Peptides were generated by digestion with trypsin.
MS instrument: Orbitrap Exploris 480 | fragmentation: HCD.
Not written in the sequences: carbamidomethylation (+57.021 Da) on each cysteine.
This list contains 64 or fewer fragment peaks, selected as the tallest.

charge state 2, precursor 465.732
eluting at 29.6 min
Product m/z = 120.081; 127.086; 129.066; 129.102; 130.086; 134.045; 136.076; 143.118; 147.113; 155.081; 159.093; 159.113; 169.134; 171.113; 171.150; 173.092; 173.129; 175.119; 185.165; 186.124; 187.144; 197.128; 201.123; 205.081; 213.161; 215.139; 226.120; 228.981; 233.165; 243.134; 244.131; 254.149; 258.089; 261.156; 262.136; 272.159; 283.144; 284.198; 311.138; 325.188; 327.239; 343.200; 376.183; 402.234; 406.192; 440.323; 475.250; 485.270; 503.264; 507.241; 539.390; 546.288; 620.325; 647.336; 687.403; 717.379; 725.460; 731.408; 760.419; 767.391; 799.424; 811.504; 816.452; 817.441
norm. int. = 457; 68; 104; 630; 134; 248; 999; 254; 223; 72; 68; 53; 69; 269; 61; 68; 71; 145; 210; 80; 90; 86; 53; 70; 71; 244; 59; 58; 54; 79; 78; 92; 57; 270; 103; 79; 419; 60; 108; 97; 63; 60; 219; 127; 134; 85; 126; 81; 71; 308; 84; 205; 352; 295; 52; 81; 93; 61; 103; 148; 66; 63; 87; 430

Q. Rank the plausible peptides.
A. YFITGSDK
How sure: 99%
Lower-ranked matches: none in contention

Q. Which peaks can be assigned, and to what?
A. 147.113 [y1], 262.136 [y2], 406.192 [y4], 507.241 [y5], 620.325 [y6], 767.391 [y7], 311.138 [b2], 129.102 [y1-H2O], 130.086 [y1-NH3], 244.131 [y2-H2O], 283.144 [a2], 254.149 [int. ITG-H2O], 272.159 [int. ITG], 120.081 [immonium F], 136.076 [immonium Y]